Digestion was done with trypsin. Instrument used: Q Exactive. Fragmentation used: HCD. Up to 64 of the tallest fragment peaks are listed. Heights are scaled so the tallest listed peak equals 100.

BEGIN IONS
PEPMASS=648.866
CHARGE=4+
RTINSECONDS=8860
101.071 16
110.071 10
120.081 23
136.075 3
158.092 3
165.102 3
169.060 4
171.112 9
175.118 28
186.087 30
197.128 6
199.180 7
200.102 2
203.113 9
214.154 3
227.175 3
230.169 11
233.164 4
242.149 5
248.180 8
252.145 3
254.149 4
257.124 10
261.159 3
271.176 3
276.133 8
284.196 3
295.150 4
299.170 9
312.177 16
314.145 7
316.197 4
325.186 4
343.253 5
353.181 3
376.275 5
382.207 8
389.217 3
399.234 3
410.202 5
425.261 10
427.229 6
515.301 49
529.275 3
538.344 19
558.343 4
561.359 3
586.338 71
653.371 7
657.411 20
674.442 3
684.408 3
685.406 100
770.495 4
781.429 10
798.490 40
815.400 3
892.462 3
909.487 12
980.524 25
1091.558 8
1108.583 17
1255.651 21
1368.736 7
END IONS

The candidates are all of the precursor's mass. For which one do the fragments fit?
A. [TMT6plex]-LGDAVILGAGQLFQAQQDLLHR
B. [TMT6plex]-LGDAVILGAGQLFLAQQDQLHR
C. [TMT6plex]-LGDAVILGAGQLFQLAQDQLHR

The answer is A. How many b and y ions match? 16 for A, 11 for B and 12 for C.

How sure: near certain
Identified fragments:
m/z 685.406: b(5)
m/z 586.338: b(4)
m/z 515.301: b(3)
m/z 798.490: b(6)
m/z 186.087: int(GQ)
m/z 175.118: y(1)
m/z 980.524: y(8)
m/z 120.081: imm F
m/z 1255.651: y(10)
m/z 657.411: a(5)
m/z 538.344: y(4)
m/z 1108.583: y(9)
m/z 312.177: y(2)
m/z 101.071: imm Q
m/z 909.487: y(7)
m/z 230.169: tag ion
m/z 257.124: int(QQ)
m/z 425.261: y(3)
m/z 110.071: imm H
m/z 781.429: y(6)
m/z 171.112: int(AV)
m/z 299.170: int(GQL)
m/z 1091.558: y(9)-NH3
m/z 276.133: int(FQ)
m/z 314.145: int(GAGQ)
m/z 653.371: y(5)
m/z 1368.736: y(11)
m/z 199.180: int(IL-CO)
m/z 343.253: b(1)
m/z 242.149: int(QL)
m/z 558.343: a(4)
m/z 295.150: y(2)-NH3
m/z 770.495: a(6)
m/z 389.217: int(QLF)
m/z 261.159: y(4)-NH3++
m/z 227.175: int(IL)
m/z 892.462: y(7)-NH3
m/z 284.196: int(AVI)
m/z 158.092: y(1)-NH3
m/z 214.154: int(QL-CO)
m/z 200.102: int(QA)